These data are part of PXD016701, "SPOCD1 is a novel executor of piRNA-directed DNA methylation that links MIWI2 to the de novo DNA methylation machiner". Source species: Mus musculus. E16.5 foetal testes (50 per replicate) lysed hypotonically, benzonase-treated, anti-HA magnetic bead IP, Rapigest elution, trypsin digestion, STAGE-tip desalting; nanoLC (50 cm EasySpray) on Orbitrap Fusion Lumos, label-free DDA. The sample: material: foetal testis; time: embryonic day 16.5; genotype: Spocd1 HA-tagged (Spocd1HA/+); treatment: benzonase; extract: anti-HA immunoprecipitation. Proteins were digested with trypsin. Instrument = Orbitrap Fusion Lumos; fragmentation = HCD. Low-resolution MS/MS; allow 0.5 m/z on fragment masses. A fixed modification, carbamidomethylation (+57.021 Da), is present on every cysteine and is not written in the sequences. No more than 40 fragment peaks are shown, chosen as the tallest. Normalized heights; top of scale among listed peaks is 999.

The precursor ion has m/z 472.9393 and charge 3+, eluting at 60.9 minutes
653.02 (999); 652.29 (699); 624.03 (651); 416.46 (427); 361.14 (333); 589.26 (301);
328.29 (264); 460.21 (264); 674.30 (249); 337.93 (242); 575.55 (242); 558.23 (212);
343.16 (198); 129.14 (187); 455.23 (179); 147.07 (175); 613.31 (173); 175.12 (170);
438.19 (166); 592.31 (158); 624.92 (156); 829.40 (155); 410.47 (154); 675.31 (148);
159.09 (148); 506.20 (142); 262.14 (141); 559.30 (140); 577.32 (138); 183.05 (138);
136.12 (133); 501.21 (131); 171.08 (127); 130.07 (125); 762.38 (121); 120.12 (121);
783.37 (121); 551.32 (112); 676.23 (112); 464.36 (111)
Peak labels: 171.08 b2 | 175.12 y1 | 328.29 y7^2 | 343.16 y3 | 416.46 y13^3 | 501.21 y5 | 558.23 y6 | 575.55 y12^2 | 577.32 b13-H2O^2 | 624.03 y13^2 | 652.29 y14^2 | 762.38 b8
Candidates:
1) LGPLRAPGPGSAPAR (prob. 99%)
Molecular formula: C62H105N21O17 | Theoretical neutral mass: 1415.7997 Da | Precursor mass error: -2.6 ppm | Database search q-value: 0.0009 | Order taken from the database: L4-G8, S11-A12, P13-A14